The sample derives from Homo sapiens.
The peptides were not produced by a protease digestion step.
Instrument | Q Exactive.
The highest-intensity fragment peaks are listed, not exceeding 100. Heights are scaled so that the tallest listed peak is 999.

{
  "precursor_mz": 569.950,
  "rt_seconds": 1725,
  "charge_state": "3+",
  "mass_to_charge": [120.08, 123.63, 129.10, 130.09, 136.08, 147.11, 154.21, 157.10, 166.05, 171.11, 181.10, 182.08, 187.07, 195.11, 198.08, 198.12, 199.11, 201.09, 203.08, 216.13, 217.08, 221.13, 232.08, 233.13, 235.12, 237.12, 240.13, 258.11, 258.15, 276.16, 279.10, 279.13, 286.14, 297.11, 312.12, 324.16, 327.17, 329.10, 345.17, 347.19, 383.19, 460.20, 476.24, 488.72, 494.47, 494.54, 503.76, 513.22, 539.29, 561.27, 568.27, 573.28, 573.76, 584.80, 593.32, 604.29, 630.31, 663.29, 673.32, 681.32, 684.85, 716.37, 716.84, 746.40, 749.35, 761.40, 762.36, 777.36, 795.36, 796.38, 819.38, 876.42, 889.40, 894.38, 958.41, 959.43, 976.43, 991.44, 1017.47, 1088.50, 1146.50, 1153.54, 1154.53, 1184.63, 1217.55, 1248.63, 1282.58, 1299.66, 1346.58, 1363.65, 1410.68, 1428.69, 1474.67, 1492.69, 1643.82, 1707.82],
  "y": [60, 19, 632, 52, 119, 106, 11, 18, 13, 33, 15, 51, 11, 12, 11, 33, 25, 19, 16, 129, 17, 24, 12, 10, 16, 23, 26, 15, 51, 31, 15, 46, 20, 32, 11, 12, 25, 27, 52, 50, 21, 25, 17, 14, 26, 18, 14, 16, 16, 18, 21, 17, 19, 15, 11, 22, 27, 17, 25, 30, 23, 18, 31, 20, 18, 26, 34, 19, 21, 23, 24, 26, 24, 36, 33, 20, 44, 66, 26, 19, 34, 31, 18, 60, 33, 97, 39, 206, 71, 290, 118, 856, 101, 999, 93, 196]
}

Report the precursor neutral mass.
The m/z less the proton mass (1.00728), all multiplied by 3, is 1706.828 Da.

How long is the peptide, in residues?
Residues: 14.

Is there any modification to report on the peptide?
Yes. Present: oxidation on M8.

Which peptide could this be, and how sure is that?
SKEDIERM[Oxidation]VQEAEK [high]

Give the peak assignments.
- 129.10: y1-H2O
- 130.09: y1-NH3
- 147.11: y1
- 198.12: b2-H2O
- 199.11: b2-NH3
- 216.13: b2
- 258.15: y2-H2O
- 276.16: y2
- 327.17: b3-H2O
- 345.17: b3
- 347.19: y3
- 460.20: b4
- 476.24: y4
- 503.76: y8^2+
- 568.27: y9^2+
- 573.28: b5
- 604.29: y5
- 673.32: y11-H2O^2+
- 681.32: b11^2+
- 716.84: b12^2+
- 1184.63: y10-CH4SO
- 1248.63: y10
- 1299.66: y11-CH4SO
- 1363.65: y11
- 1428.69: y12-CH4SO
- 1492.69: y12
- 1707.82: precursor

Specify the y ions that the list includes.
y1, y2, y3, y4, y5, y8, y9, y10, y11 and y12.

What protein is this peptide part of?
Heat shock cognate 71 kDa protein (HSPA8, P11142), residues 511 to 524.

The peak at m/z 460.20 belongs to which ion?
m/z 460.20 is due to b4, that is, the first 4 residues (SKED), charge 1+.

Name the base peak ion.
That's y12 at m/z 1492.69, in other words the last 12 residues (EDIERMVQEAEK), charge 1+.